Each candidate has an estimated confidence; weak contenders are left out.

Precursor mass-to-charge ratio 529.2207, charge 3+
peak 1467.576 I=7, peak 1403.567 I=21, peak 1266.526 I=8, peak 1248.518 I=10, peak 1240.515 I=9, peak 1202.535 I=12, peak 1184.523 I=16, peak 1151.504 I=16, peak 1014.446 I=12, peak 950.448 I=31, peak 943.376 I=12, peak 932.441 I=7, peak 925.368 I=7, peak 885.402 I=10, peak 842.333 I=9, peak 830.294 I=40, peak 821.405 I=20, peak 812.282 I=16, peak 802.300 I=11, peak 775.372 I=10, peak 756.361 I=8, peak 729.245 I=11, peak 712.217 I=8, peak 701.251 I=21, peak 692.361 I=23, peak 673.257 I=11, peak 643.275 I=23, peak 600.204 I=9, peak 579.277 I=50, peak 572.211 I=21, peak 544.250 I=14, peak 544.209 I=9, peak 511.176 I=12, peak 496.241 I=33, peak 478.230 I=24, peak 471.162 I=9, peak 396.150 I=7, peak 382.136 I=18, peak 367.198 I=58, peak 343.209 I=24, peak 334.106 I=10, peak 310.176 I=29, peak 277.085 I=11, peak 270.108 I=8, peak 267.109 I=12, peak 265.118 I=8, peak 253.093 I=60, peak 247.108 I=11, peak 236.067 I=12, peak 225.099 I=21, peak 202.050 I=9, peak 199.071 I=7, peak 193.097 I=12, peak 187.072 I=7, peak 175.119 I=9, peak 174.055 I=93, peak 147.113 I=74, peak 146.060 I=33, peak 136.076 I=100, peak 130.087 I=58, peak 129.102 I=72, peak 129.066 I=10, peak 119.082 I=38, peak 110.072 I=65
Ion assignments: 147.11 = y1, 310.18 = y2, 367.20 = y3, 496.24 = y4, 643.28 = y5, 756.36 = y6, 885.40 = y7, 1014.45 = y8, 1151.50 = y9, 1266.53 = y10, 572.21 = b4, 701.25 = b5, 830.29 = b6, 943.38 = b7, 129.10 = y1-H2O, 130.09 = y1-NH3, 478.23 = y4-H2O, 579.28 = y5-CH4SO, 692.36 = y6-CH4SO, 821.41 = y7-CH4SO, 950.45 = y8-CH4SO, 1202.54 = y10-CH4SO, 1248.52 = y10-H2O, 1467.58 = y11-NH3, 812.28 = b6-H2O, 925.37 = b7-H2O, 673.26 = a5, 802.30 = a6, 187.07 = int EG, 225.10 = int DH-CO, 253.09 = int DH, 267.11 = int HE, 277.09 = int M[+15.9949]E, 334.11 = int W[+31.9898]D, 382.14 = int DHE, 396.15 = int HEE, 471.16 = int W[+31.9898]DH, 511.18 = int DHEE, 600.20 = int W[+31.9898]DHE, 110.07 = imm(H), 136.08 = imm(Y)
Interpretation: TW[+31.9898]DHEELM[+15.9949]EGYK (90%)
Modified residues: dioxidation on W2 and oxidation on M8
Formula: C68H96N16O26S
Calculated mass: 1584.6402 Da
Precursor mass error: +0.0 ppm
Intensity explained: 73%
Bonds covered: 10 of 11
Neutral mass: 1584.640 Da
Residues the ladder does not order: T1-W2

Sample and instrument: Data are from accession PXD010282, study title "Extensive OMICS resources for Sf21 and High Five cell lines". Organisms in this study: Spodoptera frugiperda and Trichoplusia ni. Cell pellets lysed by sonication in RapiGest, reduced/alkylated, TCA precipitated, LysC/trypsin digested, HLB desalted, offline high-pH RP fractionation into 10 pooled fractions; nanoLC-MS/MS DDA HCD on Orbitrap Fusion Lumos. Digestion protease: trypsin. Charge deconvolution was applied to those fragments whose charge was readable.